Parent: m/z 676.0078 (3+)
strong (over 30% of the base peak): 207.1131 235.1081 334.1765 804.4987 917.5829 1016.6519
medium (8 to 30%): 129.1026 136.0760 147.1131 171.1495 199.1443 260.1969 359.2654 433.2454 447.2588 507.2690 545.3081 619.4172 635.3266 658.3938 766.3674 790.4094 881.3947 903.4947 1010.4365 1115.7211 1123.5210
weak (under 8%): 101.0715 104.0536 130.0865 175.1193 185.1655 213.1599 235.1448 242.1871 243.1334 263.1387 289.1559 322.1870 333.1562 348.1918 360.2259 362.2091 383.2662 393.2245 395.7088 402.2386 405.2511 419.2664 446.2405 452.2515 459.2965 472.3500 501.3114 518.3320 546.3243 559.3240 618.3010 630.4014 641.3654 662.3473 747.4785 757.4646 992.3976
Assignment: IKADYAQLLEDMQNAFR
Match confidence: near certain, 99%
Close rivals: none close
Mods: none; Chemical formula: C89H140N24O28S; Precursor error: +1.3 ppm; Bonds covered: 12 of 16; Source protein: V-type proton ATPase catalytic subunit A (Atp6v1a, P50516); Residues: 597-613; Protein's organism: Mus musculus
Fragment annotation:
m/z 175.1193: y1
m/z 322.1870: y2
m/z 393.2245: y3
m/z 507.2690: y4
m/z 635.3266: y5
m/z 766.3674: y6
m/z 881.3947: y7
m/z 1010.4365: y8
m/z 1123.5210: y9
m/z 242.1871: b2
m/z 662.3473: b6
m/z 790.4094: b7
m/z 395.7088: b7^2
m/z 903.4947: b8
m/z 452.2515: b8^2
m/z 618.3010: y5-NH3
m/z 333.1562: int NAF
m/z 101.0715: Q immonium
m/z 104.0536: M immonium
m/z 136.0760: Y immonium
Another precursor seems to contribute: AYVVLGQFLVLK, 2+, precursor 675.41. Ions: y1 147.1131, b2 235.1081, y2 260.1969, b3 334.1765, y3 359.2654, b4 433.2454, y4 472.3500, y5 619.4172, y6 747.4785, y7 804.4987, y8 917.5829, y9 1016.6519, y10 1115.7211

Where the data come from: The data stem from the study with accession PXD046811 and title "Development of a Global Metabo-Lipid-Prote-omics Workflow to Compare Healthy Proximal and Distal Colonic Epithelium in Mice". Species sampled: Mus musculus. Cleavage enzyme: trypsin. Note that the data were acquired on Q Exactive HF-X with HCD fragmentation.